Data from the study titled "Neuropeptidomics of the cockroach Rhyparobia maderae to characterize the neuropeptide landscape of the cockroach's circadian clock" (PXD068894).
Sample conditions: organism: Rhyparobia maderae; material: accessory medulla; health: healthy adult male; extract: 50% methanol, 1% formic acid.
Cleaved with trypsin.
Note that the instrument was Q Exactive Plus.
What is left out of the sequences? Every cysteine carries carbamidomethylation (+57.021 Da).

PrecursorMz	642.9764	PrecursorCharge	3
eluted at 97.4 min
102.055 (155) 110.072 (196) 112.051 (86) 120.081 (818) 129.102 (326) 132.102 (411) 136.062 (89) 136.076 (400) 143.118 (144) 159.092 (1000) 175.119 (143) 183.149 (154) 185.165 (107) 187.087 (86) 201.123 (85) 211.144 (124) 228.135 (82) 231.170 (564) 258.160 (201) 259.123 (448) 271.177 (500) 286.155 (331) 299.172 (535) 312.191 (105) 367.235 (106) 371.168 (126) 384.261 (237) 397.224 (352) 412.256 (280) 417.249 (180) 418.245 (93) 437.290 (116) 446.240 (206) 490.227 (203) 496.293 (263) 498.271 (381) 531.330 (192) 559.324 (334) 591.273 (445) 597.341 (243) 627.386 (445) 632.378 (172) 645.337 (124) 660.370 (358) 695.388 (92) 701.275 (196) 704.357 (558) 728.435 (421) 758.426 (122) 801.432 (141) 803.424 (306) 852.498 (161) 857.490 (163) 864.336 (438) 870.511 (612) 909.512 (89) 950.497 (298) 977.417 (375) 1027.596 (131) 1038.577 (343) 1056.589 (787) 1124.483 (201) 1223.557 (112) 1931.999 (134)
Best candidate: MHGDLM[+15.9949]YLFVITAEDR - toss-up, 60%; M[+15.9949]HGDLMYLFVITAEDR - toss-up, 40%
The peaks do not settle the modification site.
Observed mass: 1925.907 Da
Peaks accounted for (top candidate): 102.055 (imm. E) | 110.072 (imm. H) | 120.081 (imm. F) | 136.076 (imm. Y) | 175.119 (y1) | 490.227 (y4) | 591.273 (y5) | 701.275 (b6) | 704.357 (y6) | 803.424 (y7) | 864.336 (b7) | 950.497 (y8) | 977.417 (b8) | 1124.483 (b9) | 1223.557 (b10)